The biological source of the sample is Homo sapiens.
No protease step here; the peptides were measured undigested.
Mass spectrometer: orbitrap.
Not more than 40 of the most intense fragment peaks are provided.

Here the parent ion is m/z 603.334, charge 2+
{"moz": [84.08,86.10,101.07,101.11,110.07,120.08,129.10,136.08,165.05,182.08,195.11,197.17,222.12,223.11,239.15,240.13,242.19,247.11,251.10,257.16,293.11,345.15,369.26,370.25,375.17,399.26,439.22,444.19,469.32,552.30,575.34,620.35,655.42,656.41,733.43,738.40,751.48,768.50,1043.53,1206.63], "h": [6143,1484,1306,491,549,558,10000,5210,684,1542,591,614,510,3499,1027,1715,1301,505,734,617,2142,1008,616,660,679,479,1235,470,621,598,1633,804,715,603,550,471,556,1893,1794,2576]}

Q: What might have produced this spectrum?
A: {"SYQKLLKYY": "high, 99%"}

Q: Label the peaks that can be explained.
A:
84.08: Imm-K-NH3
136.08: Imm-Y
223.11: a2
182.08: y1
86.10: Imm-L/I
101.07: Imm-Q
345.15: y2
620.35: b5
251.10: b2
370.25: int(QKL)
733.43: b6
101.11: Imm-K